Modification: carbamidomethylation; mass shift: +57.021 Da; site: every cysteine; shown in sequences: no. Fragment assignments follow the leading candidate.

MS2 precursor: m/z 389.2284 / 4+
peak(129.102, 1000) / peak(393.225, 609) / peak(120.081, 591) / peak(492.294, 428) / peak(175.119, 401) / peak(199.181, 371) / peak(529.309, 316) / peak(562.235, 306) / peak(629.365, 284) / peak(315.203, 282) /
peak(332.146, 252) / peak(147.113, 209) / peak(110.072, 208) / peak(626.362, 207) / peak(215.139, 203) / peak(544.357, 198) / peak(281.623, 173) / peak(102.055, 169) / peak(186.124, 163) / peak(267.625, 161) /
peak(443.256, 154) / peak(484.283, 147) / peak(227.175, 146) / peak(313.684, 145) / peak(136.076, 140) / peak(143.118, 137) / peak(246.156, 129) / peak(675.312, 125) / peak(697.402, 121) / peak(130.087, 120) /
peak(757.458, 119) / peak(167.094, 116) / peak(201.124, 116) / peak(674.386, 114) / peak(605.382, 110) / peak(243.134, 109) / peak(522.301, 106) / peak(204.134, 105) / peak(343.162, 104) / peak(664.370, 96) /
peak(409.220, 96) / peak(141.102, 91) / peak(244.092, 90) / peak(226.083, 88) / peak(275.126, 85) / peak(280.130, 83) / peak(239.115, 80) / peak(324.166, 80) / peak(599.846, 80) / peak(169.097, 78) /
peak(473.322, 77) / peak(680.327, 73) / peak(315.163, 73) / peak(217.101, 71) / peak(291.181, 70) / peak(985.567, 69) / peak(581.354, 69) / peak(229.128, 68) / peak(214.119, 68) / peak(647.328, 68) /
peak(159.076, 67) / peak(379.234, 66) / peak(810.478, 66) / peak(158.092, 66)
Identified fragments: 129.102 is y1-H2O; 199.181 is a2; 629.365 is y6; 315.203 is y3; 147.113 is y1; 102.055 is imm E; 484.283 is y9-H2O^2; 227.175 is b2; 130.087 is y1-NH3; 757.458 is y7; 201.124 is y2-NH3; 664.370 is y12^2; 599.846 is y11^2; 985.567 is y9; 379.234 is y7^2
Rank 1: ILENVEVKGEKPAK, 0.99
Chemical formula: C69H120N18O22; Calculated monoisotopic mass: 1552.8825 Da; Mass error: +1.3 ppm; Cleavages seen: 7 of 13; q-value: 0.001; Taxon: Equus caballus; Neutral mass: 1552.884 Da; Residues whose order the peaks leave open: N4-V5, E6-V7, G9-K11, P12-A13

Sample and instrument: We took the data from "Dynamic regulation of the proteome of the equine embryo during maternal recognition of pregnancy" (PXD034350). Sample source (organism): Equus caballus. The sample: material: embryo (conceptus). Proteolysis: trypsin. The mass spectrometer used was Q Exactive HF, with HCD as the fragmentation method.